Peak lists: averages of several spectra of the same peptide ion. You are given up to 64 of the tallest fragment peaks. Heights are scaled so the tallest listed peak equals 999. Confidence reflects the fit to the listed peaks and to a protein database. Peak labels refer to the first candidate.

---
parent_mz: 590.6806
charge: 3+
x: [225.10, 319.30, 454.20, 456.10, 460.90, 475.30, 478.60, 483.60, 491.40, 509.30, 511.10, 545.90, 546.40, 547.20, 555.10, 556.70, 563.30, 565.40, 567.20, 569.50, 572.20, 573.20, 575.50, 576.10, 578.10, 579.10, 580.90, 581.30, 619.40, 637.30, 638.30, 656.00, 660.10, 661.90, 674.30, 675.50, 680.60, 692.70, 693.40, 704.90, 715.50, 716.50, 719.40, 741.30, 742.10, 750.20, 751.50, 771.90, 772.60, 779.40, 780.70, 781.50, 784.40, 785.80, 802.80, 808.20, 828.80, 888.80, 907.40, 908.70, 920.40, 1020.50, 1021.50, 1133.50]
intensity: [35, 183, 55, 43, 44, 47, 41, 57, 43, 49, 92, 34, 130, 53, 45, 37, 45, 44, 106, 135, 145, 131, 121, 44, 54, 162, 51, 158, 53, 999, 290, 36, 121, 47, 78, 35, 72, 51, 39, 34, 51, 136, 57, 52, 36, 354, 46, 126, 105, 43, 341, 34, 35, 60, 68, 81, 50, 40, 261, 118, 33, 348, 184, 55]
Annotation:
* 637.30 = y_7
* 319.30 = y_7++
* 750.20 = y_8 +I
* 920.40 = y_10 +GL
* 460.90 = y_10++
* 545.90 = y_12++ +VA
* 660.10 = y_14++ +LD
* 716.50 = y_15++ +L
* 780.70 = y_16++ +Q
* 565.40 = b_5
* 779.40 = b_7 +DV
* 907.40 = b_9 +AG
* 454.20 = b_9++
* 1020.50 = b_10 +L
* 511.10 = b_10++
* 567.20 = b_11++ +I
* 771.90 = y_16-NH3++ or y_16-H2O++
* 638.30 = y_7 13C
* 1021.50 = b_10 13C
Candidates: {"PIQLLDVAGLIPGAHAGK": "99%"}
Mods: none; Elemental formula: C81H136N22O22; Source protein: Uncharacterized GTP-binding protein C428.15 (SPBC428.15, O94362); Protein positions: 78-95; Organism: Schizosaccharomyces pombe

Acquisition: Taxon: Schizosaccharomyces pombe. The fragments were produced by CID. Fragment masses are of low resolution, good to about 0.5 m/z.